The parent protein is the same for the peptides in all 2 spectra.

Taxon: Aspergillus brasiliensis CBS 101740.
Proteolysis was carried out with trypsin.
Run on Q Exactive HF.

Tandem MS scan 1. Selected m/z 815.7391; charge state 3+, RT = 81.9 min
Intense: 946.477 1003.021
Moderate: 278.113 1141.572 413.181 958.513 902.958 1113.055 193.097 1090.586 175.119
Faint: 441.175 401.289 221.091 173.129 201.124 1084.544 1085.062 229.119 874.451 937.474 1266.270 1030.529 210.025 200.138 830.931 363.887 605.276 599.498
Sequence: YGGYISGSAVREDANEIFDLLR (confidence 0.99)
Peaks accounted for: 173.129 [IS-28 internal], 175.119 [y1], 193.097 [a2], 201.124 [IS internal], 221.091 [b2], 229.119 [DL internal], 278.113 [b3], 401.289 [y3], 413.181 [a4], 441.175 [b4], 830.931 [y14^2], 874.451 [y15^2], 902.958 [y16^2], 937.474 [y17-18^2], 946.477 [y17^2], 1003.021 [y18^2], 1084.544 [y19^2], 1090.586 [y9], 1113.055 [y20^2], 1141.572 [y21^2]

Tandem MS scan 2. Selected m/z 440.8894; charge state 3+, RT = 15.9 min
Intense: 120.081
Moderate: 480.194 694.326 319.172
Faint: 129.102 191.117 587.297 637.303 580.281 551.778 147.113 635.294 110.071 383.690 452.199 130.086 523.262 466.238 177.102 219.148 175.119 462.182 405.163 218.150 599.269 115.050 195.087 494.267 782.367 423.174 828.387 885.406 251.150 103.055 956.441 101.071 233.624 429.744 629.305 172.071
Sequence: FADEDRIQQAK (confidence 0.99)
Peaks accounted for: 101.071 [immonium Q], 120.081 [immonium F], 129.102 [y1-18], 130.086 [y1-17], 147.113 [y1], 191.117 [a2], 218.150 [y2], 429.744 [y7^2], 494.267 [y8^2], 551.778 [y9^2], 587.297 [y10^2]
Probably mixed in: HGGGGGGFGGGGFGSR (3+), giving 175.119 [y1], 195.087 [b2], 319.172 [y3], 423.174 [b6], 466.238 [y4], 480.194 [b7], 523.262 [y5], 580.281 [y6], 637.303 [y7], 694.326 [y8]

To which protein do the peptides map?
Nucleoside phosphorylase domain-containing protein (ASPBRDRAFT_656341, A0A1L9V2I8).

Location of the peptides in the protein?
YGGYISGSAVREDANEIFDLLR (174-195), FADEDRIQQAK (329-339).

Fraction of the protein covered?
That is 33 of 379 residues, so 9%.